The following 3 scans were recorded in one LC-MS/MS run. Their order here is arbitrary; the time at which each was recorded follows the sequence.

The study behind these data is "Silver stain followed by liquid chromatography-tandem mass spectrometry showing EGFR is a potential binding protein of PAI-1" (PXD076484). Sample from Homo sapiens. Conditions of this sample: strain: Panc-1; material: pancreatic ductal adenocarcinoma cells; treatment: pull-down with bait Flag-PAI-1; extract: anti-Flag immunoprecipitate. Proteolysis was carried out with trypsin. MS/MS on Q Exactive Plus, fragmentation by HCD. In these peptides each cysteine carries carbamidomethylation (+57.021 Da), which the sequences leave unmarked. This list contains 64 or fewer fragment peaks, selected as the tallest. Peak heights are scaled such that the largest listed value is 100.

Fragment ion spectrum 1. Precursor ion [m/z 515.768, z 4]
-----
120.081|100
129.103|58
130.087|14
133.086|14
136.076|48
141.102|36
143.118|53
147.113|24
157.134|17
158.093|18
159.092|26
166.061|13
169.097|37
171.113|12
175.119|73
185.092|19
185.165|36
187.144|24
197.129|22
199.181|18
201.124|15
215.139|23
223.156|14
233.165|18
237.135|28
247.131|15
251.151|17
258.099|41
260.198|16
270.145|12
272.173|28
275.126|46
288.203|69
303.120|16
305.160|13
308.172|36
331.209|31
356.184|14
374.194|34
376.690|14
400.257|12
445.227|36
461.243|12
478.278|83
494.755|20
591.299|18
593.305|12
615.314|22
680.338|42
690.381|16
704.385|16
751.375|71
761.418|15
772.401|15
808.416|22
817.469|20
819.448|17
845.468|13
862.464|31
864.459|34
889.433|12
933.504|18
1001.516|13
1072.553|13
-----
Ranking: {"AVHHPPSYVAHLASDFGVR": "99%"}
Peaks accounted for:
-----
120.081|100 [imm(F)]
129.103|58 [n/a]
130.087|14 [n/a]
133.086|14 [n/a]
136.076|48 [imm(Y)]
141.102|36 [n/a]
143.118|53 [a2]
147.113|24 [n/a]
157.134|17 [n/a]
158.093|18 [y1-17]
159.092|26 [n/a]
166.061|13 [n/a]
169.097|37 [n/a]
171.113|12 [b2]
175.119|73 [y1]
185.092|19 [int(PS)]
185.165|36 [n/a]
187.144|24 [n/a]
197.129|22 [n/a]
199.181|18 [n/a]
201.124|15 [n/a]
215.139|23 [n/a]
223.156|14 [int(HL-28)]
233.165|18 [n/a]
237.135|28 [int(VH)]
247.131|15 [int(HH-28)]
251.151|17 [int(HL)]
258.099|41 [n/a]
260.198|16 [n/a]
270.145|12 [n/a]
272.173|28 [n/a]
275.126|46 [int(HH)]
288.203|69 [n/a]
303.120|16 [n/a]
305.160|13 [n/a]
308.172|36 [b3]
331.209|31 [y3]
356.184|14 [n/a]
374.194|34 [int(VHH)]
376.690|14 [n/a]
400.257|12 [n/a]
445.227|36 [b4]
461.243|12 [n/a]
478.278|83 [y4]
494.755|20 [b9(2+)]
591.299|18 [n/a]
593.305|12 [y5]
615.314|22 [int(PPSYVA)]
680.338|42 [y6]
690.381|16 [n/a]
704.385|16 [n/a]
751.375|71 [y7]
761.418|15 [n/a]
772.401|15 [n/a]
808.416|22 [y15(2+)]
817.469|20 [n/a]
819.448|17 [n/a]
845.468|13 [n/a]
862.464|31 [n/a]
864.459|34 [y8]
889.433|12 [b8]
933.504|18 [n/a]
1001.516|13 [y9]
1072.553|13 [y10]
-----
Elution time: 19.2 minutes

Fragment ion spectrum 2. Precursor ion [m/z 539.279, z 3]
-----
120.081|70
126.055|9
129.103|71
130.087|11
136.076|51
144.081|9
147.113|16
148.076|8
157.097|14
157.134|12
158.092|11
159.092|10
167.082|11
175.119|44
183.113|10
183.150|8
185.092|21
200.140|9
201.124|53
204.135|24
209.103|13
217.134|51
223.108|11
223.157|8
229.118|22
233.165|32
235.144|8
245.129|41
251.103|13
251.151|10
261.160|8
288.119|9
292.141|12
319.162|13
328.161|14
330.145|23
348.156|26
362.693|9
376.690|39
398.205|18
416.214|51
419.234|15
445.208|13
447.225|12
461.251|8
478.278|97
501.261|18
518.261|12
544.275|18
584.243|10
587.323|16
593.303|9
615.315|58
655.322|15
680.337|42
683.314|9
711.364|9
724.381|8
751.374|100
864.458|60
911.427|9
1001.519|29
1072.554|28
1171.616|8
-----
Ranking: {"PPSYVAHLASDFGVR": "99%"}
Peaks accounted for:
-----
120.081|70 [imm(F)]
126.055|9 [n/a]
129.103|71 [int(GV-28)]
130.087|11 [n/a]
136.076|51 [imm(Y)]
144.081|9 [n/a]
147.113|16 [n/a]
148.076|8 [n/a]
157.097|14 [int(GV)]
157.134|12 [n/a]
158.092|11 [y1-17]
159.092|10 [n/a]
167.082|11 [int(PS-18)]
175.119|44 [y1]
183.113|10 [n/a]
183.150|8 [n/a]
185.092|21 [int(PS)]
200.140|9 [n/a]
201.124|53 [n/a]
204.135|24 [n/a]
209.103|13 [int(AH)]
217.134|51 [n/a]
223.108|11 [int(SY-28)]
223.157|8 [int(HL-28)]
229.118|22 [n/a]
233.165|32 [n/a]
235.144|8 [n/a]
245.129|41 [n/a]
251.103|13 [int(SY)]
251.151|10 [int(HL)]
261.160|8 [n/a]
288.119|9 [n/a]
292.141|12 [n/a]
319.162|13 [n/a]
328.161|14 [n/a]
330.145|23 [int(PSY-18)]
348.156|26 [int(PSY)]
362.693|9 [n/a]
376.690|39 [b7(2+)]
398.205|18 [n/a]
416.214|51 [n/a]
419.234|15 [n/a]
445.208|13 [b4]
447.225|12 [int(PSYV)]
461.251|8 [y4-17]
478.278|97 [y4]
501.261|18 [y9(2+)]
518.261|12 [int(PSYVA)]
544.275|18 [b5]
584.243|10 [n/a]
587.323|16 [a6]
593.303|9 [y5]
615.315|58 [b6]
655.322|15 [int(PSYVAH)]
680.337|42 [y6]
683.314|9 [n/a]
711.364|9 [y13(2+)]
724.381|8 [n/a]
751.374|100 [y7]
864.458|60 [y8]
911.427|9 [n/a]
1001.519|29 [y9]
1072.554|28 [y10]
1171.616|8 [y11]
-----
Elution time: 24.7 minutes

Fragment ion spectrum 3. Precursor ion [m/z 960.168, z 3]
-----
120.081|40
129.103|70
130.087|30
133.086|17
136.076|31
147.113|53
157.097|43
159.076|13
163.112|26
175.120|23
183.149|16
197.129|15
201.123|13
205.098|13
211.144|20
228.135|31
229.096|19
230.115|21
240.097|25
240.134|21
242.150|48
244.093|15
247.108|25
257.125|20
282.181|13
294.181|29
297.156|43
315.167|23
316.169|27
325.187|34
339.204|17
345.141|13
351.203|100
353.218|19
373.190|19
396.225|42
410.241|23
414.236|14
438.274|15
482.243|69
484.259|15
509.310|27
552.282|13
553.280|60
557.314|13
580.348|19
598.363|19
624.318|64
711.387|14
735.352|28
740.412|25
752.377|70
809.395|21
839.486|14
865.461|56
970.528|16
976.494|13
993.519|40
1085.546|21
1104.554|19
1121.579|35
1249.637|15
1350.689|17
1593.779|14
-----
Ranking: {"GVASVLAMLQLTTGGETQQQIQAAMGFK": "99%"}
Peaks accounted for:
-----
120.081|40 [imm(F)]
129.103|70 [a2]
130.087|30 [y1-17]
133.086|17 [n/a]
136.076|31 [n/a]
147.113|53 [y1]
157.097|43 [b2]
159.076|13 [int(AS)]
163.112|26 [n/a]
175.120|23 [n/a]
183.149|16 [n/a]
197.129|15 [n/a]
201.123|13 [n/a]
205.098|13 [int(GF)]
211.144|20 [n/a]
228.135|31 [b3]
229.096|19 [n/a]
230.115|21 [int(TQ)]
240.097|25 [n/a]
240.134|21 [n/a]
242.150|48 [int(LQ)]
244.093|15 [int(GGE)]
247.108|25 [n/a]
257.125|20 [int(QQ)]
282.181|13 [n/a]
294.181|29 [y2]
297.156|43 [b4-18]
315.167|23 [b4]
316.169|27 [int(LAM)]
325.187|34 [n/a]
339.204|17 [n/a]
345.141|13 [int(TGGE)]
351.203|100 [y3]
353.218|19 [n/a]
373.190|19 [int(MLQ)]
396.225|42 [b5-18]
410.241|23 [n/a]
414.236|14 [b5]
438.274|15 [n/a]
482.243|69 [y4]
484.259|15 [n/a]
509.310|27 [b6-18]
552.282|13 [n/a]
553.280|60 [y5]
557.314|13 [n/a]
580.348|19 [b7-18]
598.363|19 [b7]
624.318|64 [y6]
711.387|14 [b8-18]
735.352|28 [y7-17]
740.412|25 [n/a]
752.377|70 [y7]
809.395|21 [n/a]
839.486|14 [n/a]
865.461|56 [y8]
970.528|16 [n/a]
976.494|13 [y9-17]
993.519|40 [y9]
1085.546|21 [n/a]
1104.554|19 [y10-17]
1121.579|35 [y10]
1249.637|15 [y11]
1350.689|17 [y12]
1593.779|14 [y15]
-----
Elution time: 40.1 minutes